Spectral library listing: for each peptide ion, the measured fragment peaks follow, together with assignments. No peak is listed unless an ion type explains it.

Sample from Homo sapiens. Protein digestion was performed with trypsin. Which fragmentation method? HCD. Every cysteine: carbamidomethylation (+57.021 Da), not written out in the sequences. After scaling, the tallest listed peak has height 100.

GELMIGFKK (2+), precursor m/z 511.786
120.080=12 = immonium F|129.102=100 = y1-H2O|130.085=17 = y1-NH3|147.112=24 = y1|
159.076=50 = a2|187.070=87 = b2|215.138=4 = internal-EL-CO|217.136=37 = internal-LM-CO|
243.132=3 = internal-EL|245.130=24 = internal-LM|257.196=7 = y2-H2O|272.159=14 = a3|
275.206=28 = y2|276.170=29 = internal-FK|300.153=81 = b3|302.153=13 = internal-MIG|
318.180=10 = internal-IGF|333.190=10 = internal-GFK|403.196=3 = a4|418.755=11 = y7++|
422.274=12 = y3|431.194=14 = b4|446.273=11 = internal-IGFK|449.221=12 = internal-MIGF|
479.295=73 = y4|592.379=93 = y5|723.418=87 = y6|836.505=39 = y7|
837.503=39 = y7 13C
Confidence: 0.99